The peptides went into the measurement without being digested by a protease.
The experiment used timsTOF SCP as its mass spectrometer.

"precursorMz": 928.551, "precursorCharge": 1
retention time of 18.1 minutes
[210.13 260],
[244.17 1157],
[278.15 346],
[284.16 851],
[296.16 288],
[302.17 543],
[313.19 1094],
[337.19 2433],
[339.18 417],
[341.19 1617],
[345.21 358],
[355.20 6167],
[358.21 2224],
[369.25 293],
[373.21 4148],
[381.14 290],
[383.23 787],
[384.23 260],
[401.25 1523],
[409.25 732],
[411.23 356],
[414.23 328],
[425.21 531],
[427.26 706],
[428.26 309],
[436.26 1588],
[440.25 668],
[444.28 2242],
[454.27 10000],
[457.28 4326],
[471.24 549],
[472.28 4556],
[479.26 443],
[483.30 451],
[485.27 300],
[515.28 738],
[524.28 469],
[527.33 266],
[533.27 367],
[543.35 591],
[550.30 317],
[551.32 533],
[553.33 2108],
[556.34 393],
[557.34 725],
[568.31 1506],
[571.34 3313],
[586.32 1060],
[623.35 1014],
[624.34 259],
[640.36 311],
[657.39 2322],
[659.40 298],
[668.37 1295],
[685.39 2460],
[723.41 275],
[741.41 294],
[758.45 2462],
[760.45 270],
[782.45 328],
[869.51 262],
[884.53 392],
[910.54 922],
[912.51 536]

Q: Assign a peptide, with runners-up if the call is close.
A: AVTTVVNPK (confidence 99%)

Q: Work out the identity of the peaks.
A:
244.17  y2
284.16  int VTT-H2O
302.17  int VTT
313.19  int VVN
345.21  a4
355.20  b4-H2O
358.21  y3
373.21  b4
401.25  int VTTV
414.23  int TVVN
440.25  y4-NH3
444.28  a5
454.27  b5-H2O
457.28  y4
472.28  b5
543.35  a6
553.33  b6-H2O
556.34  y5
571.34  b6
640.36  y6-NH3
657.39  y6
668.37  b7-NH3
685.39  b7
741.41  y7-NH3
758.45  y7
782.45  b8
910.54  p-H2O

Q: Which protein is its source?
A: Integrin beta-1 (ITGB1, P05556), residues 786 to 794.